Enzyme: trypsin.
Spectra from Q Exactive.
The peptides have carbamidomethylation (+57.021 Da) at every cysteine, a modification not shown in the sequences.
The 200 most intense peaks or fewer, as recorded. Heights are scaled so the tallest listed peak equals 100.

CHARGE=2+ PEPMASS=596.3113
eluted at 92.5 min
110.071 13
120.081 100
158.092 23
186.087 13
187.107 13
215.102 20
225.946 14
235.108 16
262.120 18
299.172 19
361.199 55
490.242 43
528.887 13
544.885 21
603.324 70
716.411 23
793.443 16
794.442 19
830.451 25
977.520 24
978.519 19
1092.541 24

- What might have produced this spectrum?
  VDFNLLEWR (very strong, 99%)

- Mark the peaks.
  120.081 [immonium F], 158.092 [y1-NH3], 187.107 [a2], 215.102 [b2], 262.120 [int(FN)], 361.199 [y2], 490.242 [y3], 603.324 [y4], 716.411 [y5], 830.451 [y6], 977.520 [y7], 978.519 [y7 M+1], 1092.541 [y8]